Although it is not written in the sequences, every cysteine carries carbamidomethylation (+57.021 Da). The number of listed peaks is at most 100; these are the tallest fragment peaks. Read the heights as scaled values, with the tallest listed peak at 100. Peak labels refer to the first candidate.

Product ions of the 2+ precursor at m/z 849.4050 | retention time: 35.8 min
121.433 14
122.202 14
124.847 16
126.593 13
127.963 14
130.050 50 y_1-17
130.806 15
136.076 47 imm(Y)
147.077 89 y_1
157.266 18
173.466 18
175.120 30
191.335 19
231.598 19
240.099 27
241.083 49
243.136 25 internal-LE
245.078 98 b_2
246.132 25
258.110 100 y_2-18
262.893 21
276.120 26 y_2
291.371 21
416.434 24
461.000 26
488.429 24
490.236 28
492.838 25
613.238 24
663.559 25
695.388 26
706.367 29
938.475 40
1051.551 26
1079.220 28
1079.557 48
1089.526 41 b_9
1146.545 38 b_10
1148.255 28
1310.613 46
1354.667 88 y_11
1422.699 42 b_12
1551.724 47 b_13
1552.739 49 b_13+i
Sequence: EDVPSERYLGYLEQ
Estimated probability: 0.85
Modified residues: none | Formula: C75H112N18O27 | Calculated mass: 1696.7944 Da | Mass error: +0.6 ppm | Matched intensity: 49% | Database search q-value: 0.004 | Species: Bos taurus | Peptide ends: one end was not made by the enzyme

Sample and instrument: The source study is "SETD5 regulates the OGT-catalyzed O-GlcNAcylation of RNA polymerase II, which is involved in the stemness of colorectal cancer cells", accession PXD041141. Biological source: Homo sapiens. Anti-FLAG immunoprecipitation of SETD5, SDS-PAGE band excision, in-gel tryptic digestion; nanoLC C18 on an Orbitrap Fusion Lumos with HCD and oxonium-ion-triggered EThcD, data-dependent acquisition. Recorded for this sample: strain: HEK293T; material: cells, anti-FLAG immunoprecipitate (SETD5 gel band); genotype: Flag-SETD5 and OGT overexpression; treatment: Thiamet-G (OGA inhibitor); extract: anti-FLAG immunoprecipitation, in-gel tryptic digest. Peptides were generated by digestion with trypsin. Recorded with HCD fragmentation (instrument: Orbitrap Fusion Lumos).